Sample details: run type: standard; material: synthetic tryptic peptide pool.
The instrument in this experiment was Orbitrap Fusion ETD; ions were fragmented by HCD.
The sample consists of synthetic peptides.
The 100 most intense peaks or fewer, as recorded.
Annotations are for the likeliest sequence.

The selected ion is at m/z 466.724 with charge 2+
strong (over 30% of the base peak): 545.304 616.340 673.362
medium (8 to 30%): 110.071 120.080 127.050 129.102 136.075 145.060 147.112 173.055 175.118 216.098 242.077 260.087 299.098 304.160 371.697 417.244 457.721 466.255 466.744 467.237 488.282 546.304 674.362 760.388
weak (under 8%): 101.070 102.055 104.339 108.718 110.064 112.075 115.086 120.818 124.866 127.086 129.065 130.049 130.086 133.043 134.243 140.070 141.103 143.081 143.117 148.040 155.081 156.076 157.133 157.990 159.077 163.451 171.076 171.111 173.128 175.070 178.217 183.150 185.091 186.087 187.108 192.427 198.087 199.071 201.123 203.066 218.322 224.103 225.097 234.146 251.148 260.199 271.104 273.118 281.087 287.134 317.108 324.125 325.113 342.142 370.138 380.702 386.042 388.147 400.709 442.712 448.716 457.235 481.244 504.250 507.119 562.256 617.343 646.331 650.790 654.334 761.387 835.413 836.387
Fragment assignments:
- 101.070: internal GA-CO
- 102.055: imm. E
- 129.065: internal GA
- 145.060: a2
- 173.055: b2
- 175.070: internal DS-CO
- 175.118: y1
- 186.087: internal GAG
- 198.087: internal SGA-H2O
- 203.066: internal DS
- 216.098: internal SGA
- 242.077: b3-H2O
- 260.087: b3
- 273.118: internal SGAG
- 287.134: y2-NH3
- 299.098: b4-H2O
- 304.160: y2
- 317.108: b4
- 370.138: b5-H2O
- 371.697: y8-H2O++
- 380.702: y8++
- 388.147: b5
- 417.244: y3
- 457.721: prec-H2O++
- 488.282: y4
- 545.304: y5
- 546.304: y5 iso1
- 616.340: y6
- 617.343: y6 iso1
- 673.362: y7
- 674.362: y7 iso1
- 760.388: y8
- 761.387: y8 iso1
Shortlist:
1) GDSGAGALER - very strong
Formula: C36H61N13O16; Calculated monoisotopic mass: 931.4359 Da; Backbone bonds with an ion: 8 of 9; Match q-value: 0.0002; Neutral mass: 931.433 Da; Order not shown by the fragments: G1-D2